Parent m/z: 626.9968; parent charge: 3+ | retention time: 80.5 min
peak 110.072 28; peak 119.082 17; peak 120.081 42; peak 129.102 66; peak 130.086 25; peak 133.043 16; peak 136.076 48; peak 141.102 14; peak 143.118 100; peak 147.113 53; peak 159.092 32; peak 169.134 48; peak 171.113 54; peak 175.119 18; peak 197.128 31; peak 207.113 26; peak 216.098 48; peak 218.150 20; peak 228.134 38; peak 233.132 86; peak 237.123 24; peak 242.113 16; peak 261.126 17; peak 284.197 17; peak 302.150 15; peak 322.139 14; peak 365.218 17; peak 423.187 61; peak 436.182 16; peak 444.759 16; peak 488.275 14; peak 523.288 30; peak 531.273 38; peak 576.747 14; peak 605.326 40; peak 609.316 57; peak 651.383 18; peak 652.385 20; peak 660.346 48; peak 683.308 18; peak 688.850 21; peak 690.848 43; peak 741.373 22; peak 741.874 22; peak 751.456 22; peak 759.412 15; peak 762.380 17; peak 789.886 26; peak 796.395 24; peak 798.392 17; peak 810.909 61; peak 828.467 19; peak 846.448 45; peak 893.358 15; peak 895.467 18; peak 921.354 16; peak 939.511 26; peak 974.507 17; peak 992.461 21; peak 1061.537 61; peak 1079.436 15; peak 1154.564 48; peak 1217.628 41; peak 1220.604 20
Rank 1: GLINTYGVSQSVHSAFAK
Assignment confidence: firm, 99%
PTMs: none
Calculated mass: 1877.9636 Da
Intensity explained: 54%
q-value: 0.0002
Protein: assimilatory sulfite reductase (NADPH) (A0A0F7SFS4)
Location: 415-432
Taxon: Phaffia rhodozyma
Assignments:
peak 110.072 28 <imm. H>; peak 119.082 17 <unassigned>; peak 120.081 42 <imm. F>; peak 129.102 66 <y1-H2O>; peak 130.086 25 <y1-NH3>; peak 133.043 16 <unassigned>; peak 136.076 48 <imm. Y>; peak 141.102 14 <unassigned>; peak 143.118 100 <a2>; peak 147.113 53 <y1>; peak 159.092 32 <unassigned>; peak 169.134 48 <unassigned>; peak 171.113 54 <b2>; peak 175.119 18 <unassigned>; peak 197.128 31 <unassigned>; peak 207.113 26 <unassigned>; peak 216.098 48 <internal NT>; peak 218.150 20 <y2>; peak 228.134 38 <internal IN>; peak 233.132 86 <unassigned>; peak 237.123 24 <unassigned>; peak 242.113 16 <unassigned>; peak 261.126 17 <unassigned>; peak 284.197 17 <b3>; peak 302.150 15 <unassigned>; peak 322.139 14 <internal TYG>; peak 365.218 17 <y3>; peak 423.187 61 <unassigned>; peak 436.182 16 <internal NTYG>; peak 444.759 16 <unassigned>; peak 488.275 14 <unassigned>; peak 523.288 30 <y5>; peak 531.273 38 <y10^2>; peak 576.747 14 <unassigned>; peak 605.326 40 <unassigned>; peak 609.316 57 <y12^2>; peak 651.383 18 <unassigned>; peak 652.385 20 <unassigned>; peak 660.346 48 <y6>; peak 683.308 18 <unassigned>; peak 688.850 21 <unassigned>; peak 690.848 43 <y13^2>; peak 741.373 22 <y14^2>; peak 741.874 22 <y14^2 iso1>; peak 751.456 22 <unassigned>; peak 759.412 15 <y7>; peak 762.380 17 <unassigned>; peak 789.886 26 <y15-NH3^2>; peak 796.395 24 <unassigned>; peak 798.392 17 <y15^2>; peak 810.909 61 <unassigned>; peak 828.467 19 <unassigned>; peak 846.448 45 <y8>; peak 893.358 15 <unassigned>; peak 895.467 18 <unassigned>; peak 921.354 16 <unassigned>; peak 939.511 26 <unassigned>; peak 974.507 17 <y9>; peak 992.461 21 <unassigned>; peak 1061.537 61 <y10>; peak 1079.436 15 <unassigned>; peak 1154.564 48 <unassigned>; peak 1217.628 41 <y12>; peak 1220.604 20 <unassigned>

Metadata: Taxonomy: Phaffia rhodozyma. Proteolytic enzyme: trypsin. Spectra from Q Exactive HF-X, fragmentation method HCD.